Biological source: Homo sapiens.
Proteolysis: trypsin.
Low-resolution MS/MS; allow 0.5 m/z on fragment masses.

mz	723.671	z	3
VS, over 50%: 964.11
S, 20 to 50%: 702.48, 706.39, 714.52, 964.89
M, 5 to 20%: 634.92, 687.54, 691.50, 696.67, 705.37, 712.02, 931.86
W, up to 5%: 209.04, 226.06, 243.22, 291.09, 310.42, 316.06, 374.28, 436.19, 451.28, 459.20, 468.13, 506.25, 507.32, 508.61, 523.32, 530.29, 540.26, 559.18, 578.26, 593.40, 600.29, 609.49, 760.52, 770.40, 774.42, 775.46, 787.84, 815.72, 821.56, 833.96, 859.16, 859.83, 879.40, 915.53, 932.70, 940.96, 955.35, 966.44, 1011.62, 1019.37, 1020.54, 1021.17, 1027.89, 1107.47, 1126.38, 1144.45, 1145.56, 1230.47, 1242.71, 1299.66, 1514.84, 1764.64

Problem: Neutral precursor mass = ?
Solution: That works out to 2167.991 Da: (m/z − 1.00728) × 3.

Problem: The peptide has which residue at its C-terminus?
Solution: K, that is, lysine.

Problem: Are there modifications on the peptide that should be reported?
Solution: Yes, this peptide carries oxidation on M7.

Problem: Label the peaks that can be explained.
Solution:
  291.09 y3 +GSK
  1011.62 y10
  815.72 y15++
  859.16 y16++ +S
  915.53 y17++ +L
  964.11 y18++ +P
  1027.89 y19++ +K
  243.22 b2 +NK
  1107.47 y11-H2O
  436.19 b4-NH3
  774.42 a7

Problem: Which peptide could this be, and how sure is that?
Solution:
- NKPLSDM(ox)ELNSSSEDSKGSK [0.99]

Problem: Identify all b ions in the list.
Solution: b2.

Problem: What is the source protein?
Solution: Zinc finger protein 609 (ZNF609, O15014), residues 442 to 461.

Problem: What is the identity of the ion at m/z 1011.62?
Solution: Peak at m/z 1011.62, assigned y10: the last 10 residues (SSSEDSKGSK), charge 1+.